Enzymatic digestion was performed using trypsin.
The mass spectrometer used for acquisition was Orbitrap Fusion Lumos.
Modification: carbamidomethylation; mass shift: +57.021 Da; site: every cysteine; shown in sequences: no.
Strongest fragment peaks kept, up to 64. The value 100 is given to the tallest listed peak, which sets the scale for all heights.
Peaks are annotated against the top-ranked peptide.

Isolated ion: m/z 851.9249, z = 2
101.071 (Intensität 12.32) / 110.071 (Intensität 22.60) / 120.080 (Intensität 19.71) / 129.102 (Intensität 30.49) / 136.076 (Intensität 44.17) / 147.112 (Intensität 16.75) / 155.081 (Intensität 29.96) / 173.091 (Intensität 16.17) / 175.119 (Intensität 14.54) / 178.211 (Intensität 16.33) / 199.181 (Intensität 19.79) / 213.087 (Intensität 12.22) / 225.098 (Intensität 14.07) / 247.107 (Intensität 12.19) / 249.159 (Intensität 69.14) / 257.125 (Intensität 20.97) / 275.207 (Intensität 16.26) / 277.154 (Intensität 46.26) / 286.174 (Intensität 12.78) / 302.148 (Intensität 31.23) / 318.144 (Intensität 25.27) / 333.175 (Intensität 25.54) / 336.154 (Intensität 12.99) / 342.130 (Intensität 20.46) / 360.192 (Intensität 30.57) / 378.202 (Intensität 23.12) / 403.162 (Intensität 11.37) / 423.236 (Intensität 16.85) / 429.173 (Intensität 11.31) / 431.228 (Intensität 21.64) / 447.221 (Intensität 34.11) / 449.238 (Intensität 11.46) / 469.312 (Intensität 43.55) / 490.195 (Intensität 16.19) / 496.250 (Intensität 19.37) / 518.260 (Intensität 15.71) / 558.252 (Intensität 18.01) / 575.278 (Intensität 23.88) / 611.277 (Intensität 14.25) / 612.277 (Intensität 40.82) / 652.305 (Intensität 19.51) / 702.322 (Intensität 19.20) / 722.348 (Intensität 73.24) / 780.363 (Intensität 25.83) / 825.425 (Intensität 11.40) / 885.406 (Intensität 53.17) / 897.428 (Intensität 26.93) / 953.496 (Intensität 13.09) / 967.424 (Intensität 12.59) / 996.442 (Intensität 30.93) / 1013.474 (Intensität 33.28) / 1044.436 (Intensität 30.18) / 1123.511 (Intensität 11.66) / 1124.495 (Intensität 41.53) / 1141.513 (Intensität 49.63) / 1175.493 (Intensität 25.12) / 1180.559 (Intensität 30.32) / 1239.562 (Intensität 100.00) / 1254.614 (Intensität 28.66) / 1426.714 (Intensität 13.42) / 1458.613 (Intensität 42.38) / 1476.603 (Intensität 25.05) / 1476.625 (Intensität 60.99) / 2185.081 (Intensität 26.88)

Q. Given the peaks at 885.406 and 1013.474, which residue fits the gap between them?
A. Here the gap is 128.068, a match for glutamine (Q) with its residue mass of 128.059.

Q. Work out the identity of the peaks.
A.
ion	m/z
y1 +K	147.112
y3 +GE	333.175
y4 +N	447.221
y5 +Q	575.278
y6 +F	722.348
y7 +Y	885.406
y8 +Q	1013.474
y9 +Q	1141.513
y10 +L	1254.614
y12 +TA	1426.714
b2 +LY	277.154
b3 +T	378.202
b4 +A	449.238
y1-H2O	129.102
y5-NH3	558.252
y8-NH3	996.442
y9-H2O	1123.511
y9-NH3	1124.495
b3-H2O	360.192
b4-H2O	431.228
a2	249.159
int. TA-H2O	155.081
int. TA	173.091
int. QQ	257.125
int. TAL	286.174
int. YTA-H2O	318.144
int. YTA	336.154
int. QNGE	429.173
immonium Q	101.071
immonium F	120.080
immonium Y	136.076

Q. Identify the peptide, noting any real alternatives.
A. LYTALQQYFQNGEK (0.99)

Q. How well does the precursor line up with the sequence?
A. The error is -0.6 ppm, given a calculated m/z of 851.9254.

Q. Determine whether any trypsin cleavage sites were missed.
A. Missed sites: 0.